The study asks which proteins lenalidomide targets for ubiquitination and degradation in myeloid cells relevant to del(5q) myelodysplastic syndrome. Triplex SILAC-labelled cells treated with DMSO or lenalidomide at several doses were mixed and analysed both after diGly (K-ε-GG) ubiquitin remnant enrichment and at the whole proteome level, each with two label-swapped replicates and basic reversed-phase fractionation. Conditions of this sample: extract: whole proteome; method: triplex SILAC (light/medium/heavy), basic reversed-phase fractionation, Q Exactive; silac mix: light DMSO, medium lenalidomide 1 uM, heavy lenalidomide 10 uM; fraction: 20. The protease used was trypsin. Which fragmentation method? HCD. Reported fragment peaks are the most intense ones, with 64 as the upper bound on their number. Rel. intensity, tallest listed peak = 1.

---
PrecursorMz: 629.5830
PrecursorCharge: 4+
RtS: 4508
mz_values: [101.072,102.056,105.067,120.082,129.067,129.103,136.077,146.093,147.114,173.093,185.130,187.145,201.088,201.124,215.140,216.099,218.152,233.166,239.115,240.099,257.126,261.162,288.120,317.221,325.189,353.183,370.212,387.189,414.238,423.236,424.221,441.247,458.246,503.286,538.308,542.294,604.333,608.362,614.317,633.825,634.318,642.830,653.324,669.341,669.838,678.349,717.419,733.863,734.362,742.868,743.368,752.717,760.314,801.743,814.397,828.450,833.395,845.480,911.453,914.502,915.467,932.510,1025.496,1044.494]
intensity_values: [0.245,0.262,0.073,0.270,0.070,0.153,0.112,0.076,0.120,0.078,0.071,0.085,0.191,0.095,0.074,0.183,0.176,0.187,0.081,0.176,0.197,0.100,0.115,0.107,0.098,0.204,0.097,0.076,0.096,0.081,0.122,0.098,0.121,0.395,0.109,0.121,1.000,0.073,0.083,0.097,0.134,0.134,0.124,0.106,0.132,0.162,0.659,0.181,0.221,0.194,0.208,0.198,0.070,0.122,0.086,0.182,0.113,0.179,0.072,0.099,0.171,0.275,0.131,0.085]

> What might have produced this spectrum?
QQIATEKQDLEAEVSQLTGEVAK
Certainty: 0.99
Close rivals: n/a

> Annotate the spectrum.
[(604.33, "y_6"), (717.42, "y_7"), (503.29, "y_5"), (932.51, "y_9"), (102.06, "imm E"), (101.07, "a_1"), (734.36, "b_13-NH3^2+"), (743.37, "b_13^2+ isotope"), (353.18, "b_3-NH3"), (257.13, "b_2"), (742.87, "b_13^2+"), (201.09, "internal-EA"), (216.10, "internal-SQ"), (828.45, "y_8-NH3"), (733.86, "b_13-H2O^2+"), (845.48, "y_8"), (240.10, "b_2-NH3"), (218.15, "y_2"), (678.35, "b_12^2+"), (129.10, "y_1-H2O"), (634.32, "b_11-NH3^2+"), (642.83, "b_11^2+"), (669.84, "b_12-NH3^2+"), (1025.50, "b_9-NH3"), (653.32, "b_6-H2O"), (424.22, "b_4-NH3"), (542.29, "b_5"), (458.25, "y_9-NH3^2+"), (147.11, "y_1"), (288.12, "internal-TGE"), (317.22, "y_3"), (669.34, "b_12-H2O^2+"), (914.50, "y_9-H2O"), (441.25, "b_4"), (370.21, "b_3"), (633.83, "b_11-H2O^2+"), (414.24, "y_8-H2O^2+"), (201.12, "y_2-NH3"), (187.15, "internal-LT-CO"), (239.12, "b_2-H2O"), (173.09, "internal-AT"), (387.19, "internal-AEVS"), (215.14, "internal-LT"), (185.13, "internal-IA")]

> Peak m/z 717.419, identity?
m/z: 717.419 | Ion: y_7 | Description: the last 7 residues (LTGEVAK), charge 1+

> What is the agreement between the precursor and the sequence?
Calculated m/z 629.5776 implies an error of +8.6 ppm.

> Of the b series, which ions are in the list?
b2, b3, b4, b5, b11, b12 and b13.

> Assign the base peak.
m/z 604.333 represents y_6, namely the last 6 residues (TGEVAK), charge 1+.